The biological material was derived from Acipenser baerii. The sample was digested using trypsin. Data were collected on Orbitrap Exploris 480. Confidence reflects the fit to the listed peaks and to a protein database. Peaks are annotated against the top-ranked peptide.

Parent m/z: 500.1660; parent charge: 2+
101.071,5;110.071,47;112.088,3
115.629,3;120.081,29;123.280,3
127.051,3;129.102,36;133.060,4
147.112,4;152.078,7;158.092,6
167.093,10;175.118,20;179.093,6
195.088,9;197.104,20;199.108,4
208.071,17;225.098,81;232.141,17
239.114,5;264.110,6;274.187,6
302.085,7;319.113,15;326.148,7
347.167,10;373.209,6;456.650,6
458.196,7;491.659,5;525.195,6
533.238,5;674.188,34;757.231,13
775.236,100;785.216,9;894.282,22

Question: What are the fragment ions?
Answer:
110.07 Imm-H
112.09 Imm-R-NH3
158.09 y1-NH3+
175.12 y1+
197.10 a2+
225.10 b2+
239.11 internal HT
326.15 b3+
456.65 y7++
491.66 p-NH3++
525.20 y4+
674.19 y5+
757.23 y6-H2O+
775.24 y6+
894.28 y7-H2O+

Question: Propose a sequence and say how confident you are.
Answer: SHTC[Methylthio]SNC[Methylthio]R
Reliability: near certain

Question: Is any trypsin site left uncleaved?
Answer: No missed cleavages.

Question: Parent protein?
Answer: Vitellogenin (EOD39_13742, A0A662YPA3, Acipenser ruthenus), residues 159 to 166; number of other genes with the same peptide: 2.